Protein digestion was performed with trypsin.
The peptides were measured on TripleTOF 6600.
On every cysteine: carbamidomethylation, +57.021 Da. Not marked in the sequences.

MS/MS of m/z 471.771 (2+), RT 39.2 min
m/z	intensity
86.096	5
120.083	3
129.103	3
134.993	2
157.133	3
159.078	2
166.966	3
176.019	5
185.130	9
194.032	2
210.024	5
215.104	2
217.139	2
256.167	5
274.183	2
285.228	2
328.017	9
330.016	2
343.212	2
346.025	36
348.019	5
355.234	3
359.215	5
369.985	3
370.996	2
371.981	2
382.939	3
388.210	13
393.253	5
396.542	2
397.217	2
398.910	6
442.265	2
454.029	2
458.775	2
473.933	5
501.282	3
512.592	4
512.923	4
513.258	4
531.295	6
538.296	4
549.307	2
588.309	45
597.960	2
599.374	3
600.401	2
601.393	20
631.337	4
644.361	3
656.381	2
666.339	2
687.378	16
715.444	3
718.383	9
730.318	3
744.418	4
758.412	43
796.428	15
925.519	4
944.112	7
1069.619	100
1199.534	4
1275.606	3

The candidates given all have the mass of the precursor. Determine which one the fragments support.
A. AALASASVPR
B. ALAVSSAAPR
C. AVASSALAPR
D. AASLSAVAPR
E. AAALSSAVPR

B
A count of matched b and y ions gives 2 for A, 9 for B, 1 for C, 1 for D and 0 for E.

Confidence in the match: near certain, 99%
Matched peaks: 588.309 y(6) | 758.412 y(8) | 687.378 y(7) | 185.130 b(2) | 86.096 imm L/I | 256.167 b(3) | 501.282 y(5) | 157.133 a(2) | 355.234 b(4) | 343.212 y(3) | 442.265 b(5) | 397.217 y(4)-NH3